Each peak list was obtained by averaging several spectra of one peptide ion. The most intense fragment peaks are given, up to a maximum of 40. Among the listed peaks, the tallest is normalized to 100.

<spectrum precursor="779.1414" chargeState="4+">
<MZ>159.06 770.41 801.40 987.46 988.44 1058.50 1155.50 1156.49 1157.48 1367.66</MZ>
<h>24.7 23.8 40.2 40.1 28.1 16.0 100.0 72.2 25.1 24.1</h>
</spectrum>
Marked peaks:
  801.40 y7
  987.46 y8
  1058.50 y9
  1155.50 y10
  1367.66 b13
  770.41 b8-H2O
  159.06 imm W
  988.44 y8 iso1
  1156.49 y10 iso1
What it could be:
  LRPGGHGIDEATYPAPTPQPAWSVDDLPR (prob. 60%)

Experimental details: The origin of the sample is Zea mays. MS2 fragmentation method: HCD. Expect fragment mass errors of up to 0.5 m/z.